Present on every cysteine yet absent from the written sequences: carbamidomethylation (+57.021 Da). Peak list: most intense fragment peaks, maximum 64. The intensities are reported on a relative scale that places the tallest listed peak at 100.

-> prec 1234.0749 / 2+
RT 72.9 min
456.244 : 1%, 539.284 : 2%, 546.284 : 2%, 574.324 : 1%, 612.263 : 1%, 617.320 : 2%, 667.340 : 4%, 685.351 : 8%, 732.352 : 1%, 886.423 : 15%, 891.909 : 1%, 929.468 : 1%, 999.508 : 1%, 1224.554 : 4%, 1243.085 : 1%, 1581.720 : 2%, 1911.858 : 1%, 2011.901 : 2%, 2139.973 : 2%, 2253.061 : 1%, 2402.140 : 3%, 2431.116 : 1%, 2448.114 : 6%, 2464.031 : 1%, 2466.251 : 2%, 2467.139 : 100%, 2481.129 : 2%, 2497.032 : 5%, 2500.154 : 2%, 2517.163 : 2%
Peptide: VDIGATQPFNYM[Oxidation]DLPGDAGVDQK
Assignment confidence: 0.90
Runners-up: none found
Modified residues: oxidation on M12
Chemical formula: C107H163N27O38S
Monoisotopic mass: 2466.1373 Da
Error: -0.8 ppm
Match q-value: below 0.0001
Protein match: Apolipoprotein B (apoba, A0A8C7U722)
Precursor neutral mass: 2466.135 Da
Order not fixed by the main ion series: V1-D2, G4-A5, T6-Q7, P8-F9, N10-D13, P15-G16, G19-K23
Fragment annotation: parent (2467.139), y9 (886.423), b7 (685.351), b7-18 (667.340), y20 (2139.973), b6-18 (539.284), b14 (1581.720), y5 (546.284), y6 (617.320), y18 (2011.901), b9 (929.468), y21 (2253.061), y16^2 (891.909), b5 (456.244), y10 (999.508), y7 (732.352)

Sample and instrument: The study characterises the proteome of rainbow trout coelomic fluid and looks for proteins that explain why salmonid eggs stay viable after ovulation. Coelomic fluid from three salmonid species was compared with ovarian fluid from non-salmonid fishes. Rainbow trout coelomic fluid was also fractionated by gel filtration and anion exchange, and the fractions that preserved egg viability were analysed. Protease for the digest: trypsin. MS/MS acquired on timsTOF Pro.